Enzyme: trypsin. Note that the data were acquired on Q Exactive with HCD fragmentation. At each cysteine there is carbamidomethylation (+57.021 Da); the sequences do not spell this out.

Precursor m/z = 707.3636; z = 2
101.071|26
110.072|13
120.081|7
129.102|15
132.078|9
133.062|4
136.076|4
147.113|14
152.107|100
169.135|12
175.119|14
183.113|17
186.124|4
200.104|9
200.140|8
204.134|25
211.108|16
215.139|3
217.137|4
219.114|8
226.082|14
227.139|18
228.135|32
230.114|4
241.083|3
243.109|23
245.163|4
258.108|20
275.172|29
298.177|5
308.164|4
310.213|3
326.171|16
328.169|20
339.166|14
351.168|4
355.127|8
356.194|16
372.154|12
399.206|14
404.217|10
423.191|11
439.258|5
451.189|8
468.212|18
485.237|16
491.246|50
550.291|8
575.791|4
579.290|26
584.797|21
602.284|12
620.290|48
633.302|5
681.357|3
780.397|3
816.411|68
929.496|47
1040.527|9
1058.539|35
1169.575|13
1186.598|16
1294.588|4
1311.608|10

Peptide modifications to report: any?
Yes (crotonylation on K6).

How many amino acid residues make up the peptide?
Residue count: 12.

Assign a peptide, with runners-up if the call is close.
1. LNQEIK(cr)ESEAGK, 99%

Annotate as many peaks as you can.
mz,ion
816.41,y7
491.25,y5
620.29,y6
929.50,y8
1058.54,y9
228.14,b2
275.17,y3
101.07,imm Q
204.13,y2
243.11,internal NQ
584.80,y10-H2O(2+)
258.11,internal QE
468.21,b4-NH3
356.19,b3
211.11,b2-NH3
1186.60,y10
326.17,internal K(cr)E
485.24,b4
129.10,y1-H2O
339.17,b3-NH3
147.11,y1
1169.58,y10-NH3
602.28,y6-H2O
372.15,internal NQE
404.22,y4
1040.53,y9-H2O
200.14,a2
298.18,internal K(cr)E-CO
439.26,internal EIK(cr)
186.12,y2-H2O
308.16,internal K(cr)E-H2O
230.11,internal QE-CO
310.21,internal IK(cr)

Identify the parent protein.
Ribonuclease I (rna, P21338), residues 174 to 185.

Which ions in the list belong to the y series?
y1, y2, y3, y4, y5, y6, y7, y8, y9 and y10.

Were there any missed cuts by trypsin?
No missed cleavages.

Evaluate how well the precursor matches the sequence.
Expected m/z 707.3646; deviation -1.5 ppm.